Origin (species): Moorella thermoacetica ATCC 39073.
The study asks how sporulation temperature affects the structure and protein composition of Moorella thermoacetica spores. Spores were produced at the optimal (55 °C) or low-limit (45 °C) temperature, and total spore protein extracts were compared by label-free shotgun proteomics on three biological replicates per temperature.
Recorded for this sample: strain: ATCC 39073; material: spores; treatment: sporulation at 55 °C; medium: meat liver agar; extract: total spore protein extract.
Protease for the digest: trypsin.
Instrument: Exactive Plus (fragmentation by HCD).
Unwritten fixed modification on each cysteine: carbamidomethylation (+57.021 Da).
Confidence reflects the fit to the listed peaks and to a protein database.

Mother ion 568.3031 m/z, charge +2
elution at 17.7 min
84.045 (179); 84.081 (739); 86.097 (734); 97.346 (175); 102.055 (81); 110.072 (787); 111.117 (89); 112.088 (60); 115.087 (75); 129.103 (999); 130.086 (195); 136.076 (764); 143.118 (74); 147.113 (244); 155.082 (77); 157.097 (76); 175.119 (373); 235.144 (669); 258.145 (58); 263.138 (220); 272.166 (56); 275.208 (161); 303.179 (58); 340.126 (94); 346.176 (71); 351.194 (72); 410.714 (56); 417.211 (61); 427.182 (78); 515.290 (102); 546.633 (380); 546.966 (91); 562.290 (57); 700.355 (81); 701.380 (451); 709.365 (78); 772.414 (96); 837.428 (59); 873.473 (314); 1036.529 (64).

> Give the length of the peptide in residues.
Peptide length = 10 residues.

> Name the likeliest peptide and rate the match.
1) VYTAPDDVKK	99%

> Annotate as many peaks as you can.
147.113 y1, 275.208 y2, 701.380 y6, 351.194 y6 2+, 772.414 y7, 873.473 y8, 1036.529 y9, 263.138 b2, 129.103 y1-H2O, 130.086 y1-NH3, 346.176 b3-H2O, 417.211 b4-H2O, 235.144 a2, 427.182 internal-PDDV, 84.081 imm(K-NH3), 136.076 imm(Y)

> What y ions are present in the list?
y1, y2, y6, y7, y8 and y9.

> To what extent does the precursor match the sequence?
With a calculated m/z of 568.3033, the error comes to -0.4 ppm.

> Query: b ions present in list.
b2.

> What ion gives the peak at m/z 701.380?
For m/z 701.380, the assignment is y6: the last 6 residues (PDDVKK), charge 1+.